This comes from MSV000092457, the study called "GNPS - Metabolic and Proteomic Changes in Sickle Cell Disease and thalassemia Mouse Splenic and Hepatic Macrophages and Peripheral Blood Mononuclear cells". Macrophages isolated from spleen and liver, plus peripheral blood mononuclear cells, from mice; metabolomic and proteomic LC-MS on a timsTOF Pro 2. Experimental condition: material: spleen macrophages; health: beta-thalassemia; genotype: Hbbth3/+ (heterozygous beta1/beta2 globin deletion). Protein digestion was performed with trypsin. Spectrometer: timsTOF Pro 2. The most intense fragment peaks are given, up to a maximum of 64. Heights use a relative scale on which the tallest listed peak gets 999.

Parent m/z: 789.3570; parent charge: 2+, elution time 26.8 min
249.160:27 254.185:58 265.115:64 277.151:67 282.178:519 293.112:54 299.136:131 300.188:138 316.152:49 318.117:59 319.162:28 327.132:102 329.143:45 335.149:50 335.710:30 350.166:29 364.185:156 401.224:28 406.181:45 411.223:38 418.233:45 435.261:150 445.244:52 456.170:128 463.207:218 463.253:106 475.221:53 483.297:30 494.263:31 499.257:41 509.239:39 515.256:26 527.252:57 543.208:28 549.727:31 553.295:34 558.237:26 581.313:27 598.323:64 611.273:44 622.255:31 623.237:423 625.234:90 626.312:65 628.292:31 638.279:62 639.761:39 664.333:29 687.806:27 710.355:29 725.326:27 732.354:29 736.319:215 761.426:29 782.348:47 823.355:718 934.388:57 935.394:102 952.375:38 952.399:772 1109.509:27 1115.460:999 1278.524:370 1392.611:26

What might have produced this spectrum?
VSLYYESLC(cam)GAC(cam)R
Match confidence: firm

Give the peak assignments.
335.149 y2, 406.181 y3, 463.207 y4, 623.237 y5, 736.319 y6, 823.355 y7, 952.399 y8, 1115.460 y9, 558.237 y9++, 1278.524 y10, 639.761 y10++, 300.188 b3, 463.253 b4, 626.312 b5, 318.117 y2-NH3, 934.388 y8-H2O, 549.727 y9-NH3++, 282.178 b3-H2O, 445.244 b4-H2O, 435.261 a4, 598.323 a5, 293.112 int(YE), 299.136 int(YY-CO), 327.132 int(YY), 364.185 int(SLY), 527.252 int(SLYY), 543.208 int(YYES)

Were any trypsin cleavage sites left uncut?
No.

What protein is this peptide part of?
Gamma-interferon-inducible lysosomal thiol reductase (Ifi30, Q9ESY9), residues 61 to 73.

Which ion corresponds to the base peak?
m/z 1115.460 represents y9, namely the last 9 residues (YESLCGACR), charge 1+.

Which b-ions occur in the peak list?
b3, b4 and b5.